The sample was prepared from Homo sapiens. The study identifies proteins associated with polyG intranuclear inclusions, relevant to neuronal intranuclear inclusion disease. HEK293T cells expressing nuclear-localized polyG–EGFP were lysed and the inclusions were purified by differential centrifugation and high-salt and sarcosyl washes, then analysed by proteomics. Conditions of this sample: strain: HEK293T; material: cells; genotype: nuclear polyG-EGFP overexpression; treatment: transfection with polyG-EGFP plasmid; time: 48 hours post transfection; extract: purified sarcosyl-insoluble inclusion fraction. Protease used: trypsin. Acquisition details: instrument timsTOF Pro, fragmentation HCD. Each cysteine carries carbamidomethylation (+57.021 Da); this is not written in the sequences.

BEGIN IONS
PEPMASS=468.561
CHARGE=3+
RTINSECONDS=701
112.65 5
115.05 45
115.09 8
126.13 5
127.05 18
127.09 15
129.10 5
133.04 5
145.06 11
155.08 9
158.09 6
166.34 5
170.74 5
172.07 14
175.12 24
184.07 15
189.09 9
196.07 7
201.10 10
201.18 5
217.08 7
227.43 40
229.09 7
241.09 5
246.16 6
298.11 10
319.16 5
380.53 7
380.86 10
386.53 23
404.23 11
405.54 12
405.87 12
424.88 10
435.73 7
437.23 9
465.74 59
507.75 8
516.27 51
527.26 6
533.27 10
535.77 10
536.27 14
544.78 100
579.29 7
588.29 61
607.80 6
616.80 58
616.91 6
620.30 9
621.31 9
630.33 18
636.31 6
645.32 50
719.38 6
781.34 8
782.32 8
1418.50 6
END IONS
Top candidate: GGGGSGTGSRPEGTAR, secure, 99%
Modified residues: none; Molecular formula: C53H90N22O23; Monoisotopic mass: 1402.6549 Da; Taxon: Homo sapiens; Order not fixed by the main ion series: S9-R10, G13-T14
Peak annotations: 115.05 (b2); 127.05 (internal-GS-H2O); 145.06 (internal-GS); 158.09 (y1-NH3); 172.07 (b3); 175.12 (y1); 201.10 (a4); 229.09 (b4); 246.16 (y2); 298.11 (b5-H2O); 404.23 (y4); 437.23 (y8++); 465.74 (y9++); 507.75 (y10-NH3++); 516.27 (y10++); 533.27 (y5); 535.77 (y11-H2O++); 536.27 (y11-H2O++ isotope); 544.78 (y11++); 579.29 (y12-H2O++); 588.29 (y12++); 607.80 (y13-H2O++); 616.80 (y13++); 630.33 (y6); 636.31 (y14-H2O++); 645.32 (y14++)